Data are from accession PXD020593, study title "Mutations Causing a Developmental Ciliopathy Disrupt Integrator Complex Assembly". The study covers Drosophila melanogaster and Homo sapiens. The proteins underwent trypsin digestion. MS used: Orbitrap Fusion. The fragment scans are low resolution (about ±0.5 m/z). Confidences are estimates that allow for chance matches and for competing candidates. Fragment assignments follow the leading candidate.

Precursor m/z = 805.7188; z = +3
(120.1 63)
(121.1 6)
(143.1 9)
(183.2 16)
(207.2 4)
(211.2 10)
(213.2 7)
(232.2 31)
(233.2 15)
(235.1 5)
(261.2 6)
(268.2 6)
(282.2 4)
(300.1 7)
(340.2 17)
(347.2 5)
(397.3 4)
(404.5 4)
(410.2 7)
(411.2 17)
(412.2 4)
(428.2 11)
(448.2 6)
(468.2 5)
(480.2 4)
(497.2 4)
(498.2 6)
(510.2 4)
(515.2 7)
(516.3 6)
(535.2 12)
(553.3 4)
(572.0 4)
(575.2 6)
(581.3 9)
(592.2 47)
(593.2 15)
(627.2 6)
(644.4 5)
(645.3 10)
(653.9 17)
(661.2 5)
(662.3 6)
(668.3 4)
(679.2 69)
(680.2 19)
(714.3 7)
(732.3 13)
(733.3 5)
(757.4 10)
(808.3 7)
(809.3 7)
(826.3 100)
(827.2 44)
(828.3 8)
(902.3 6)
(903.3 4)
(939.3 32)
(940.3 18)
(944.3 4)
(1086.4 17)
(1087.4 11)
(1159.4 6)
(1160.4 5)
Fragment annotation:
232.2	y2 +GR
347.2	y3 +D
448.2	y4 +T
535.2	y5 +S
592.2	y6 +G
679.2	y7 +S
340.2	y7 2+
826.3	y8 +F
939.3	y9 +I
1086.4	y10 +F
757.4	y14 2+
510.2	b5
581.3	b6 +A
668.3	b7 +S
902.3	b9 +FS
575.2	y6-NH3
661.2	y7-H2O
662.3	y7-NH3
808.3	y8-H2O
944.3	y18-H2O 2+
143.1	a2
553.3	a6
120.1	immonium F
593.2	y6 M+1
680.2	y7 M+1
827.2	y8 M+1
940.3	y9 M+1
1087.4	y10 M+1
Best candidate: GIPIEASFSPDSQFIFSGSTDGR
Match confidence: confident, 99%
Mods: none; Theoretical neutral mass: 2414.1390 Da; Error: -1.8 ppm; Intensity explained: 69%; Stretches of unproven order: G1-E5, F8-S9, P10-Q13, G22-R23